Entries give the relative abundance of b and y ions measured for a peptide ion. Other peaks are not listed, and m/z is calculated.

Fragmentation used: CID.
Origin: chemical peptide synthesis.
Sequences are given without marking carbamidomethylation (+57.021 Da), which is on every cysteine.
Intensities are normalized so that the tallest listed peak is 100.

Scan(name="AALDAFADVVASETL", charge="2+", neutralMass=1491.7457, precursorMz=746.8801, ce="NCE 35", peakList=[
    (233.150, 10, "y2"),
    (256.166, 2, "b3"),
    (362.192, 12, "y3"),
    (371.193, 8, "b4"),
    (442.230, 12, "b5"),
    (449.224, 18, "y4"),
    (520.261, 58, "y5"),
    (589.298, 33, "b6"),
    (619.330, 62, "y6"),
    (660.335, 28, "b7"),
    (718.398, 46, "y7"),
    (775.362, 19, "b8"),
    (833.425, 20, "y8"),
    (874.430, 61, "b9"),
    (904.462, 28, "y9"),
    (973.499, 100, "b10"),
    (1044.536, 55, "b11"),
    (1051.531, 19, "y10"),
    (1122.568, 6, "y11"),
    (1131.568, 38, "b12"),
    (1237.595, 6, "y12"),
    (1260.611, 19, "b13"),
    (1361.658, 6, "b14")
])

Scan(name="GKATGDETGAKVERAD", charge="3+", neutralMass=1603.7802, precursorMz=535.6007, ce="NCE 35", peakList=[
    (186.124, 5, "b2"),
    (257.161, 1, "b3"),
    (359.198, 1, "y6²⁺"),
    (473.751, 9, "y9²⁺"),
    (490.226, 3, "y4"),
    (530.257, 3, "b6"),
    (589.294, 5, "y5"),
    (595.786, 2, "y11²⁺"),
    (624.297, 9, "y12²⁺"),
    (659.299, 2, "b7"),
    (674.821, 20, "y13²⁺"),
    (710.339, 100, "y14²⁺"),
    (717.389, 2, "y6"),
    (845.448, 1, "y8"),
    (888.406, 1, "b10")
])

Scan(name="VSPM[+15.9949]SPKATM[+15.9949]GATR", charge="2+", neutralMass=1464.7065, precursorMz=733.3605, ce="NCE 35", peakList=[
    (640.310, 100, "y12²⁺"),
    (652.308, 10, "y6"),
    (683.826, 12, "y13²⁺"),
    (723.345, 10, "y7"),
    (948.493, 15, "y9"),
    (1035.525, 5, "y10")
])

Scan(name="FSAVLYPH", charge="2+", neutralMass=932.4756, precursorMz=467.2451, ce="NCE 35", peakList=[
    (156.077, 6, "y1"),
    (235.108, 37, "b2"),
    (253.130, 13, "y2"),
    (306.145, 14, "b3"),
    (350.195, 6, "y6²⁺"),
    (393.711, 5, "y7²⁺"),
    (405.213, 51, "b4"),
    (416.193, 65, "y3"),
    (518.297, 37, "b5"),
    (529.277, 100, "y4"),
    (628.345, 35, "y5"),
    (681.361, 6, "b6"),
    (699.382, 71, "y6"),
    (786.414, 10, "y7")
])

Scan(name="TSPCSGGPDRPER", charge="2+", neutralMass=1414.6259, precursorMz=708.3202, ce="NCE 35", peakList=[
    (304.162, 3, "y2"),
    (385.201, 2, "y6²⁺"),
    (401.214, 57, "y3"),
    (413.712, 3, "y7²⁺"),
    (442.223, 7, "y8²⁺"),
    (446.170, 3, "b4"),
    (485.739, 6, "y9²⁺"),
    (508.217, 2, "b10²⁺"),
    (557.315, 100, "y4"),
    (565.754, 1, "y10²⁺"),
    (614.280, 46, "y11²⁺"),
    (621.264, 2, "b12²⁺"),
    (647.245, 4, "b7"),
    (657.796, 9, "y12²⁺"),
    (672.342, 23, "y5"),
    (744.298, 2, "b8"),
    (769.395, 4, "y6"),
    (826.417, 6, "y7"),
    (859.325, 29, "b9"),
    (883.438, 4, "y8"),
    (970.470, 1, "y9"),
    (1015.426, 22, "b10"),
    (1112.479, 2, "b11"),
    (1227.553, 2, "y11"),
    (1241.521, 29, "b12")
])

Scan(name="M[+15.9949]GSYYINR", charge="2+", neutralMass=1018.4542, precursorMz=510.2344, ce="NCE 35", peakList=[
    (175.119, 5, "y1"),
    (205.064, 58, "b2"),
    (289.162, 45, "y2"),
    (292.096, 24, "b3"),
    (364.690, 4, "y5²⁺"),
    (402.246, 60, "y3"),
    (436.717, 18, "y7²⁺"),
    (455.159, 16, "b4"),
    (565.309, 71, "y4"),
    (618.223, 18, "b5"),
    (728.373, 100, "y5"),
    (731.307, 13, "b6"),
    (815.405, 33, "y6"),
    (845.350, 4, "b7"),
    (872.426, 13, "y7")
])

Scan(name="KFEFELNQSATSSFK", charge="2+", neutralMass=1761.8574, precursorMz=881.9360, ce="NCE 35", peakList=[
    (276.171, 7, "b2"),
    (294.181, 7, "y2"),
    (381.213, 13, "y3"),
    (405.213, 12, "b3"),
    (468.245, 21, "y4"),
    (485.235, 1, "y9²⁺"),
    (518.759, 3, "b8²⁺"),
    (541.777, 2, "y10²⁺"),
    (552.282, 15, "b4"),
    (562.275, 2, "b9²⁺"),
    (569.293, 28, "y5"),
    (597.793, 3, "b10²⁺"),
    (640.330, 23, "y6"),
    (648.317, 5, "b11²⁺"),
    (679.833, 7, "y12²⁺"),
    (681.324, 29, "b5"),
    (727.362, 64, "y7"),
    (735.349, 4, "b13²⁺"),
    (744.354, 3, "y13²⁺"),
    (794.408, 41, "b6"),
    (808.883, 4, "b14²⁺"),
    (817.888, 10, "y14²⁺"),
    (855.421, 44, "y8"),
    (908.451, 15, "b7"),
    (969.464, 100, "y9"),
    (1036.510, 22, "b8"),
    (1082.548, 84, "y10"),
    (1123.542, 10, "b9"),
    (1194.579, 24, "b10"),
    (1211.590, 64, "y11"),
    (1295.627, 16, "b11"),
    (1358.659, 66, "y12"),
    (1382.659, 11, "b12"),
    (1469.691, 14, "b13"),
    (1487.701, 49, "y13"),
    (1616.759, 10, "b14"),
    (1634.770, 31, "y14")
])

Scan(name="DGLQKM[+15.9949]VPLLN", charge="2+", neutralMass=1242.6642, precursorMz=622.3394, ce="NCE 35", peakList=[
    (246.145, 6, "y2"),
    (286.140, 2, "b3"),
    (414.198, 3, "b4"),
    (443.229, 3, "b8²⁺"),
    (456.282, 60, "y4"),
    (479.773, 4, "y8²⁺"),
    (499.771, 18, "b9²⁺"),
    (536.315, 4, "y9²⁺"),
    (542.293, 17, "b5"),
    (555.350, 6, "y5"),
    (556.313, 100, "b10²⁺"),
    (564.826, 7, "y10²⁺"),
    (689.329, 3, "b6"),
    (702.385, 1, "y6"),
    (788.397, 66, "b7"),
    (830.480, 7, "y7"),
    (885.450, 1, "b8"),
    (958.539, 4, "y8"),
    (998.534, 17, "b9"),
    (1111.618, 8, "b10")
])

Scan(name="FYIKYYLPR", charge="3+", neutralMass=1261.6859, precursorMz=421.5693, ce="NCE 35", peakList=[
    (136.589, 6, "y2²⁺"),
    (175.119, 5, "y1"),
    (193.132, 1, "y3²⁺"),
    (272.172, 27, "y2"),
    (274.663, 1, "y4²⁺"),
    (311.139, 19, "b2"),
    (356.195, 3, "y5²⁺"),
    (358.194, 4, "b5²⁺"),
    (385.256, 13, "y3"),
    (439.726, 7, "b6²⁺"),
    (476.784, 100, "y7²⁺"),
    (496.268, 6, "b7²⁺"),
    (544.794, 2, "b8²⁺"),
    (548.319, 6, "y4"),
    (552.318, 2, "b4"),
    (558.316, 37, "y8²⁺"),
    (711.382, 17, "y5"),
    (715.381, 1, "b5"),
    (878.445, 5, "b6")
])

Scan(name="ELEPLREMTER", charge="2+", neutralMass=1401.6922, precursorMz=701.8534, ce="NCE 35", peakList=[
    (243.134, 6, "b2"),
    (304.162, 3, "y2"),
    (369.711, 3, "b6²⁺"),
    (405.209, 6, "y3"),
    (411.200, 6, "y6²⁺"),
    (499.752, 9, "b8²⁺"),
    (516.269, 100, "y8²⁺"),
    (536.250, 30, "y4"),
    (580.790, 9, "y9²⁺"),
    (614.798, 3, "b10²⁺"),
    (637.332, 82, "y10²⁺"),
    (665.292, 24, "y5"),
    (738.414, 6, "b6"),
    (867.457, 9, "b7"),
    (998.498, 6, "b8"),
    (1031.530, 6, "y8"),
    (1099.545, 6, "b9"),
    (1228.588, 36, "b10")
])

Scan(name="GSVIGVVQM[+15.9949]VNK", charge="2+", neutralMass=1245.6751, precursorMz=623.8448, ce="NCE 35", peakList=[
    (244.129, 18, "b3"),
    (261.156, 28, "y2"),
    (357.213, 25, "b4"),
    (360.224, 12, "y3"),
    (414.235, 9, "b5"),
    (502.284, 33, "y9²⁺"),
    (507.260, 29, "y4"),
    (513.303, 49, "b6"),
    (551.818, 8, "y10²⁺"),
    (595.334, 7, "y11²⁺"),
    (612.372, 42, "b7"),
    (635.318, 43, "y5"),
    (734.387, 86, "y6"),
    (740.430, 19, "b8"),
    (833.455, 26, "y7"),
    (887.466, 17, "b9"),
    (890.476, 100, "y8"),
    (986.534, 48, "b10"),
    (1003.560, 12, "y9"),
    (1100.577, 38, "b11"),
    (1102.629, 6, "y10")
])